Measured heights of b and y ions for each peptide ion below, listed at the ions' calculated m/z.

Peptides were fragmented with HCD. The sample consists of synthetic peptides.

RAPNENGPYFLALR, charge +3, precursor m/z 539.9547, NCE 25
175.119 / 11 [y(1)]
228.146 / 12 [b(2)]
236.666 / 3 [y(4)²⁺]
284.646 / 8 [b(5)²⁺]
288.203 / 12 [y(2)]
310.200 / 9 [y(5)²⁺]
325.198 / 2 [b(3)]
341.667 / 9 [b(6)²⁺]
359.240 / 58 [y(3)]
370.178 / 34 [b(7)²⁺]
418.704 / 1 [b(8)²⁺]
439.241 / 22 [b(4)]
440.258 / 78 [y(7)²⁺]
468.769 / 11 [y(8)²⁺]
472.324 / 78 [y(4)]
500.236 / 5 [b(9)²⁺]
568.284 / 29 [b(5)]
573.770 / 5 [b(10)²⁺]
619.393 / 100 [y(5)]
630.312 / 4 [b(11)²⁺]
682.327 / 25 [b(6)]
695.859 / 1 [y(12)²⁺]
739.348 / 51 [b(7)]
782.456 / 40 [y(6)]
879.509 / 40 [y(7)]
936.530 / 21 [y(8)]
999.464 / 10 [b(9)]
1050.573 / 6 [y(9)]
1146.533 / 3 [b(10)]

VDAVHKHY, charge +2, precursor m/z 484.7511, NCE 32
182.081 / 38 [y(1)]
215.103 / 64 [b(2)]
286.140 / 58 [b(3)]
292.651 / 27 [y(4)²⁺]
319.140 / 100 [y(2)]
342.185 / 18 [y(5)²⁺]
377.703 / 47 [y(6)²⁺]
394.214 / 26 [b(7)²⁺]
435.217 / 82 [y(7)²⁺]
447.235 / 30 [y(3)]
584.294 / 73 [y(4)]
754.399 / 38 [y(6)]
869.426 / 59 [y(7)]

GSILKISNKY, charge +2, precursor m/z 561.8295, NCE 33
145.061 / 17 [b(2)]
182.081 / 69 [y(1)]
258.145 / 72 [b(3)]
310.176 / 43 [y(2)]
371.229 / 36 [b(4)]
376.719 / 14 [y(6)²⁺]
407.245 / 3 [b(8)²⁺]
424.219 / 16 [y(3)]
433.261 / 21 [y(7)²⁺]
471.293 / 9 [b(9)²⁺]
489.803 / 21 [y(8)²⁺]
499.324 / 9 [b(5)]
511.251 / 48 [y(4)]
533.319 / 10 [y(9)²⁺]
612.408 / 45 [b(6)]
624.335 / 64 [y(5)]
699.440 / 14 [b(7)]
752.430 / 100 [y(6)]
813.483 / 21 [b(8)]
865.514 / 78 [y(7)]
941.578 / 9 [b(9)]
978.598 / 10 [y(8)]

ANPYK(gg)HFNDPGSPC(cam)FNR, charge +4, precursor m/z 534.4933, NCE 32
175.119 / 10 [y(1)]
186.087 / 31 [b(2)]
283.140 / 2 [b(3)]
289.162 / 9 [y(2)]
298.634 / 2 [y(4)²⁺]
347.160 / 100 [y(5)²⁺]
390.677 / 3 [y(6)²⁺]
436.230 / 61 [y(3)]
446.203 / 1 [b(4)]
467.714 / 3 [y(8)²⁺]
596.261 / 84 [y(4)]
601.273 / 8 [b(9)²⁺]
678.310 / 8 [b(11)²⁺]
693.314 / 83 [y(5)]
721.826 / 6 [b(12)²⁺]
780.346 / 6 [y(6)]
825.400 / 2 [b(6)]
837.367 / 5 [y(7)]
934.420 / 7 [y(8)]
1086.512 / 1 [b(8)]
1201.538 / 4 [b(9)]